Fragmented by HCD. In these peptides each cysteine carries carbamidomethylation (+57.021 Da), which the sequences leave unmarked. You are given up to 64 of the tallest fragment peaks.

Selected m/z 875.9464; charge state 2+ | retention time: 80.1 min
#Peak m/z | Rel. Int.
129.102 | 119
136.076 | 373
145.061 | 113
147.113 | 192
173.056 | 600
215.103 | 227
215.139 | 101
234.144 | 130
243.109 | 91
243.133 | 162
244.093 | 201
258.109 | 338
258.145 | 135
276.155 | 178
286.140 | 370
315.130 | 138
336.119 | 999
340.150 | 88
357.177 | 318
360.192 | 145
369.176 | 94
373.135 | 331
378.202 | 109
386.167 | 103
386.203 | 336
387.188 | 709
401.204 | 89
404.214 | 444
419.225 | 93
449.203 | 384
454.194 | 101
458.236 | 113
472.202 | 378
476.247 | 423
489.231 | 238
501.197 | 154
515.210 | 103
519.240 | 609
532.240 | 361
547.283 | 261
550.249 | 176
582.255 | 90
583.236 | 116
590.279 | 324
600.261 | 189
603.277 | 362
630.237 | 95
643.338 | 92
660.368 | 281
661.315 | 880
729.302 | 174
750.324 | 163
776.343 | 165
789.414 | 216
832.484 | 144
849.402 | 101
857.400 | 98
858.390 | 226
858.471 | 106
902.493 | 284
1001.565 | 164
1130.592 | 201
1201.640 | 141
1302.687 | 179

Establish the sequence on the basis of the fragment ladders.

The 2+ precursor ion, m/z 875.9464, has neutral mass 1749.878 Da.

Reading the y ions from the C-terminus, with water plus a proton (19.018) as the start:
y1 147.113: +128.095 = K
y2 234.144: +87.031 = S
y4 419.225: +185.081 = a gap consistent with A + N, or G + Q
y5 476.247: +57.022 = G
y6 547.283: +71.036 = A
y7 660.368: +113.085 = L/I
y8 789.414: +129.046 = E
y9 902.493: +113.079 = L/I
y10 1001.565: +99.072 = V
y12 1201.640: +200.075 = a gap consistent with A + E
y13 1302.687: +101.047 = T
What remains between the final y ion and the whole peptide (MH+)? 448.20 = a gap of unknown composition

b fragments, read from the N-terminus, starting with one proton (1.007):
b ion 173.056: +172.049 = a gap consistent with D + G
b ion 336.119: +163.063 = Y
b ion 449.203: +113.084 = L/I
b ion 550.249: +101.046 = T
b ion 750.324: +200.075 = a gap consistent with A + E
b ion 849.402: +99.078 = V

What the steps support is <172.049>YLT<200.075>VLELAG<185.081>SK; they leave the rest open. Each L may be isoleucine.

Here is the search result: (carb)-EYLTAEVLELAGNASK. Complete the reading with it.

- (carb)-E: calculated 172.048, observed 172.049
- AE: calculated 200.080, observed 200.075
- NA: calculated 185.080, observed 185.081
The peptide's calculated mass is 1749.878 Da.

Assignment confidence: 0.99
Identified fragments: [(129.10, "y1-H2O"), (136.08, "Imm-Y"), (145.06, "a1"), (147.11, "y1"), (173.06, "b1"), (215.14, "int. LT"), (234.14, "y2"), (243.11, "int. AGN"), (243.13, "int. LE"), (336.12, "b2"), (360.19, "int. YLT-H2O"), (378.20, "int. YLT"), (386.20, "y8-H2O²⁺"), (401.20, "int. TAEV"), (419.23, "y4"), (449.20, "b3"), (458.24, "y5-H2O"), (476.25, "y5"), (532.24, "b4-H2O"), (547.28, "y6"), (550.25, "b4"), (603.28, "b5-H2O"), (643.34, "y7-NH3"), (660.37, "y7"), (750.32, "b6"), (789.41, "y8"), (849.40, "b7"), (902.49, "y9"), (1001.57, "y10"), (1201.64, "y12"), (1302.69, "y13")]